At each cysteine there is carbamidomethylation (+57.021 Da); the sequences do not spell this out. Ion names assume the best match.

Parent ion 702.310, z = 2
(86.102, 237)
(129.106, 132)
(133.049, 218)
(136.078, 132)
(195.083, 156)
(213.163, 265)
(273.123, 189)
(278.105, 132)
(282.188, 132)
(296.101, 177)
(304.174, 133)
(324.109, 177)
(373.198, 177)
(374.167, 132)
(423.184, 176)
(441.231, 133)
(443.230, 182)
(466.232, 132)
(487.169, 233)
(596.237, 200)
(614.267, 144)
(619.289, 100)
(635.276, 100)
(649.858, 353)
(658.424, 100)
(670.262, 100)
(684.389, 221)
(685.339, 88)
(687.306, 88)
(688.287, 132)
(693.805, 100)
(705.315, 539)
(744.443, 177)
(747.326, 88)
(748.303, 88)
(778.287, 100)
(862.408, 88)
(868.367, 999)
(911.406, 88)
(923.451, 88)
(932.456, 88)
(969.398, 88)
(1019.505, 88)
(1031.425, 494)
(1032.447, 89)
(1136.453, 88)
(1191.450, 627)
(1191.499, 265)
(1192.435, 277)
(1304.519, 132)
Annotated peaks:
705.315  y6
868.367  y7 +Y
1031.425  y8 +Y
1191.450  y9 +C
596.237  y9^2+
213.163  b2 +VL
373.198  b3 +C
687.306  y6-18
688.287  y6-17
693.805  precursor-17^2+
136.078  imm. Y
Suggested sequence: VLCYYGSQEER (90%)
Modified residues: only the fixed ones; Molecular formula: C60H90N16O21S; Matched intensity: 40%; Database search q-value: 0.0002; Protein match: SWI/SNF-related matrix-associated actin-dependent regulator of chromatin subfamily A containing DEAD/H box 1 (SMARCAD1, Q9H4L7); Protein's organism: Homo sapiens; Observed mass: 1402.605 Da; Stretches of unproven order: V1-L2, G6-R11

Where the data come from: Species sampled: Homo sapiens. Experimental condition: strain: induced pluripotent stem cell line 606A1, passage 46; material: cell lysate. The protein sample was treated with trypsin for digestion. Data acquired on TripleTOF 5600.